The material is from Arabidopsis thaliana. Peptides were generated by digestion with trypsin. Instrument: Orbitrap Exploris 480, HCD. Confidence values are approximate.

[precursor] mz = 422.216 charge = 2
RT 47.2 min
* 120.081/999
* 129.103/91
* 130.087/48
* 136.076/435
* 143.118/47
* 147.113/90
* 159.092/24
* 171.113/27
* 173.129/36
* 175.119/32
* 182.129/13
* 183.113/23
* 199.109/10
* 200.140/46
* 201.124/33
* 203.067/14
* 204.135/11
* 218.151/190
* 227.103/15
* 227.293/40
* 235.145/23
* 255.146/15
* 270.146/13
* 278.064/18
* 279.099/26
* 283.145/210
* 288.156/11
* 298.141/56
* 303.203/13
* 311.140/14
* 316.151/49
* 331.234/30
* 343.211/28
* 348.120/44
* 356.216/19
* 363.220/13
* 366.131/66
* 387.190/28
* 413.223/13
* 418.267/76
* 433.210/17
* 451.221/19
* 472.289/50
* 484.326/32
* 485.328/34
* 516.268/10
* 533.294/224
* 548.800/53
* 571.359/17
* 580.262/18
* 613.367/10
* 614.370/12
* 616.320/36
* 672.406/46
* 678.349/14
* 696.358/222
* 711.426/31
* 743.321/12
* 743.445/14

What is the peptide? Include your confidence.
FYDSIAK
Confidence in the match: 99%
Other possibilities: none found

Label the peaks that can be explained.
120.081 [imm F]; 136.076 [imm Y]; 533.294 [y5]; 696.358 [y6]; 283.145 [a2]; 218.151 [y2]; 129.103 [y1-H2O]; 147.113 [y1]; 418.267 [y4]; 366.131 [int YDS]; 298.141 [int DSI-H2O]; 316.151 [int DSI]; 130.087 [y1-NH3]; 200.140 [y2-H2O]; 348.120 [int YDS-H2O]; 201.124 [y2-NH3]; 331.234 [y3]; 387.190 [int DSIA]; 279.099 [int YD]; 203.067 [int DS]; 311.140 [b2]; 678.349 [y6-H2O]; 516.268 [y5-NH3]

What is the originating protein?
Protein transport protein SEC23 E (SEC23E, Q9LUG1), residues 333 to 339 (other genes whose proteins hold it: 6).

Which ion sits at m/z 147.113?
The ion at m/z 147.113 is y1, corresponding to the last residue (K), charge 1+.

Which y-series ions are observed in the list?
y1, y2, y3, y4, y5 and y6.